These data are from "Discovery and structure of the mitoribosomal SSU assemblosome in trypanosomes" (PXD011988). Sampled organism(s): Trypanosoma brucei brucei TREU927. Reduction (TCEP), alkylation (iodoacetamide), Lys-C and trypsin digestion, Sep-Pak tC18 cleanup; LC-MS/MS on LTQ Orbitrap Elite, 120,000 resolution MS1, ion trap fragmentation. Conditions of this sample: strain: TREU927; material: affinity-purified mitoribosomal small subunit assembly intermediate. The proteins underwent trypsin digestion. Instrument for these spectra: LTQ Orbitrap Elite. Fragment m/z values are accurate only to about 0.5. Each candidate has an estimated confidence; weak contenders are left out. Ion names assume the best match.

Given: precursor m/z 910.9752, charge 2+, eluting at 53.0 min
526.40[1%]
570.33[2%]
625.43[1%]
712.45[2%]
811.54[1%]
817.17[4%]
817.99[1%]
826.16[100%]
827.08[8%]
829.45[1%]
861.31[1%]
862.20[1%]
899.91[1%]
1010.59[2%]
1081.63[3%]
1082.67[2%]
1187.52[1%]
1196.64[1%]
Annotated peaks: 526.40 y4, 826.16 y14^2+, 625.43 b6, 811.54 b8, 817.17 y14-18^2+
Candidate peptides:
#1 VAPPLFDAGLQWHVDR (90%)
Modifications: none | Elemental formula: C85H125N23O22 | Mass error: -0.6 ppm | Intensity explained: 80% | Cleavages seen: 4 of 15 | Species: Trypanosoma brucei | Order taken from the database: V1-A2, P3-F6, D7-A8, G9-W12, H13-R16